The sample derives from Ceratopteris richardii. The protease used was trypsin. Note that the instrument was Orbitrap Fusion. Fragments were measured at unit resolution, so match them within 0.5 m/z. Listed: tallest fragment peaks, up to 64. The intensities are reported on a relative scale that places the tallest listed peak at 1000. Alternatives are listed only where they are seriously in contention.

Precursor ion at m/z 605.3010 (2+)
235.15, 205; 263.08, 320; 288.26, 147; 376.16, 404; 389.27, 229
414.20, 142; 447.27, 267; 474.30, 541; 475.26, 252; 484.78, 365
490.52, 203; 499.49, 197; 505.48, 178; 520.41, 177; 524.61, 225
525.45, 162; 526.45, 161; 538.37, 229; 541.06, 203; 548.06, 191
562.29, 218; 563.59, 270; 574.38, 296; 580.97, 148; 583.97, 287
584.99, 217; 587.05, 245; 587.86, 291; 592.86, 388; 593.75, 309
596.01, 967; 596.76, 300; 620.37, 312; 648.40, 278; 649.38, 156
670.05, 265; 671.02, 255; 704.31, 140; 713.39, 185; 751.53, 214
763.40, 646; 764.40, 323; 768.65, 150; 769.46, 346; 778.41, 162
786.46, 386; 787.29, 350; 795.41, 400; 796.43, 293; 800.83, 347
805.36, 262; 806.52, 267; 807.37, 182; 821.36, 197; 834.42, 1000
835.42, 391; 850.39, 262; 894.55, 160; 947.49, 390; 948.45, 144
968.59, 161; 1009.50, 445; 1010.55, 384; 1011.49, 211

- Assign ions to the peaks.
  288.26 (y2), 389.27 (y3), 520.41 (y4), 648.40 (y5), 763.40 (y6), 834.42 (y7), 947.49 (y8), 474.30 (y8²⁺), 263.08 (b2), 376.16 (b3), 447.27 (b4), 562.29 (b5), 821.36 (b7), 235.15 (a2), 596.01 (prec-H2O²⁺), 649.38 (y5+i), 764.40 (y6+i), 835.42 (y7+i), 948.45 (y8+i)

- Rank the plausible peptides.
  DFLADQMTLR
Confidence: very strong, 99%

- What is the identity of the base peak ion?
  m/z 834.42 is labelled y7, which refers to the last 7 residues (ADQMTLR), charge 1+.